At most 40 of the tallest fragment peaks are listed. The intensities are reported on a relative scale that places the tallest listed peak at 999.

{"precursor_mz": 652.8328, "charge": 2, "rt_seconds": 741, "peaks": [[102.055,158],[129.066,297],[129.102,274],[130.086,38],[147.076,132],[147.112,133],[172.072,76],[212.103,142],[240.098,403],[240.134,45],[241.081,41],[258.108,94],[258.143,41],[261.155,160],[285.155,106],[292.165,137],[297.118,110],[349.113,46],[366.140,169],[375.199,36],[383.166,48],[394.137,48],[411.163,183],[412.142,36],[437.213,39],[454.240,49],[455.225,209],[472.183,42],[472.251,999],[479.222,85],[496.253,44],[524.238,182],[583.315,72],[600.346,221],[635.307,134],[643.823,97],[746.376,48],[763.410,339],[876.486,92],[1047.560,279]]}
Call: EQGNIYKPNNK
Estimated probability: 0.99
Modifications: none
Chemical formula: C56H89N17O19
Calculated monoisotopic mass: 1303.6521 Da
Precursor mass error: -0.8 ppm
Intensity explained: 77%
Cleavages seen: 8 of 10
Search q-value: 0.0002
Protein: Caveolin-1 (CAV1, Q03135)
Residues: 20-30
Organism: Homo sapiens
Observed mass: 1303.651 Da
Explained peaks: a1 = 102.055; y1-H2O = 129.102; y1-NH3 = 130.086; y1 = 147.112; int GN = 172.072; int PN = 212.103; b2-H2O = 240.098; b2-NH3 = 241.081; b2 = 258.108; y2 = 261.155; int GNI = 285.155; y5-NH3 2+ = 292.165; b3-H2O = 297.118; y3 = 375.199; b4-H2O = 411.163; b4-NH3 = 412.142; y4-H2O = 454.240; y4-NH3 = 455.225; y4 = 472.251; y5-NH3 = 583.315; y5 = 600.346; precursor-H2O 2+ = 643.823; y6-NH3 = 746.376; y6 = 763.410; y7 = 876.486; y9 = 1047.560

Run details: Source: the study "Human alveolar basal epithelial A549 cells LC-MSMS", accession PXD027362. The sample was prepared from Homo sapiens. Sample conditions: strain: A549; material: cell lysate. Proteins were proteolysed with trypsin. Run on Q Exactive HF, fragmented with HCD.